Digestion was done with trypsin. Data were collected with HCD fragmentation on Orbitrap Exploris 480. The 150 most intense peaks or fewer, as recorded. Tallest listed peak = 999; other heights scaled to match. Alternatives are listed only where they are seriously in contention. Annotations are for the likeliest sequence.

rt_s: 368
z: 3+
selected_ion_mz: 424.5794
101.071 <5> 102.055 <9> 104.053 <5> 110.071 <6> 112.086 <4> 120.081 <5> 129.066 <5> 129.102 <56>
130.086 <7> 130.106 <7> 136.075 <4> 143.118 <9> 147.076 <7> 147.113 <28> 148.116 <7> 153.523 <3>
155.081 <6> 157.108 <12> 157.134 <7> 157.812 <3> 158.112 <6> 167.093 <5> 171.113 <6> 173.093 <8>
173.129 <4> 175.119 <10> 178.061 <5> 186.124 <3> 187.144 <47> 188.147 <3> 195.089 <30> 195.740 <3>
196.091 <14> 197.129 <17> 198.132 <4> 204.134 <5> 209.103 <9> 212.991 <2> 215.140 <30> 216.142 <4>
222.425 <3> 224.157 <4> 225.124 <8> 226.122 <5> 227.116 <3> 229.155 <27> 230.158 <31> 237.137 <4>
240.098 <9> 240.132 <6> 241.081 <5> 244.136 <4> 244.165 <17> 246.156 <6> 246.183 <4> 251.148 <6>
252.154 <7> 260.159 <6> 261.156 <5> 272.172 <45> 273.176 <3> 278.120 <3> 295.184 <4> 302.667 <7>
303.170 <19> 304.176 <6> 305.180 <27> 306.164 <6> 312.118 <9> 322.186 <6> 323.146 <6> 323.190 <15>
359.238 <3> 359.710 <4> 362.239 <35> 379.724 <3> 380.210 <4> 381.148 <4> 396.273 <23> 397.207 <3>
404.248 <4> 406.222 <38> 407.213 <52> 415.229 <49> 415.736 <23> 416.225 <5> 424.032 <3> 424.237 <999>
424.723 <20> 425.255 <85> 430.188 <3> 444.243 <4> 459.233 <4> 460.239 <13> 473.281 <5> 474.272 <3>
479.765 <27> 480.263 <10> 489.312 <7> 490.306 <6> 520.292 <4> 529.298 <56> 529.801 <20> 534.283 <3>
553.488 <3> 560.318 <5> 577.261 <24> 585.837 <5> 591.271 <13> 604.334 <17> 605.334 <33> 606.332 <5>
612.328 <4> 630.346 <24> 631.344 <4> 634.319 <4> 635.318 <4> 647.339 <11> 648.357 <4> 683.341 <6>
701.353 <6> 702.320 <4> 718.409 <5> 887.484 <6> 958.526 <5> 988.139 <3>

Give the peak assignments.
immonium E 102.055; y_1-H2O 129.102; y_1-NH3 130.086; y_1-H2O M+1 130.106; y_1 147.113; y_1 M+1 148.116; a_2 187.144; a_2 M+1 188.147; b_2-H2O 197.129; b_2-H2O M+1 198.132; b_2 215.140; b_2 M+1 216.142; y_6^2 379.724; y_3 404.248; y_7^2 444.243; y_8^2 479.765; y_8^2 M+1 480.263; y_9-H2O^2 520.292; y_9^2 529.298; y_9^2 M+1 529.801; y_10^2 585.837; y_5 630.346; y_5 M+1 631.344; y_7 887.484; y_8 958.526

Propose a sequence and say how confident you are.
1. TLVAEKPEKEK, high

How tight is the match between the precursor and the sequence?
+2.4 ppm, based on a calculated m/z of 424.5784.